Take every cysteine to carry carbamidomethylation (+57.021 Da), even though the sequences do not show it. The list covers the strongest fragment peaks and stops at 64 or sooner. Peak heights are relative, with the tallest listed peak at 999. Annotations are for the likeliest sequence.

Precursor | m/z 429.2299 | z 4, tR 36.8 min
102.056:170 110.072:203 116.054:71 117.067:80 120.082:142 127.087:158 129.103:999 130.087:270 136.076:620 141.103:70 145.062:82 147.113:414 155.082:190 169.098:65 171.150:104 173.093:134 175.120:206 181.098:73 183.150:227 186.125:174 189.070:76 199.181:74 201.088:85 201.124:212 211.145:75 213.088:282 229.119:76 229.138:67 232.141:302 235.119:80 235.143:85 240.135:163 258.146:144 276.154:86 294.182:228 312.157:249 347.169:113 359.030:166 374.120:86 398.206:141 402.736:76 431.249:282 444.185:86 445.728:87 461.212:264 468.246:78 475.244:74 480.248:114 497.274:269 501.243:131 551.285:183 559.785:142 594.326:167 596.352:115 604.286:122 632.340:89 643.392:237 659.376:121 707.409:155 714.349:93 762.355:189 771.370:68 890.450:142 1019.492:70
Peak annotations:
y1 +K: 147.113
y2 +E: 276.154
y6: 762.355
y7 +K: 890.450
y7++: 445.728
y8 +E: 1019.492
y9++ +V: 559.785
b2 +GK: 186.125
b4 +PD: 398.206
b5 +V: 497.274
y1-H2O: 129.103
y1-NH3: 130.087
y2-H2O: 258.146
y8-H2O++: 501.243
b2-NH3: 169.098
b5-H2O++: 240.135
internal PDV: 312.157
internal DEE: 374.120
immonium E: 102.056
Proposed peptide: GKPDVVVEKDEEIEK [confident]
PTMs: none
Molecular formula: C74H124N18O28
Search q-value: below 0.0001
Precursor neutral mass: 1712.890 Da
Order not fixed by the main ion series: G1-K2, P3-D4, D10-I13

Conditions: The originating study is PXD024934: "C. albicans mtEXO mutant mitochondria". The sample originates from Candida albicans. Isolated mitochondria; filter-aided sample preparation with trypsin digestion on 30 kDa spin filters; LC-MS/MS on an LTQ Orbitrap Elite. Recorded for this sample: material: isolated mitochondria; extract: FASP trypsin digest. The protease here was trypsin. Run on LTQ Orbitrap Elite, fragmented with HCD.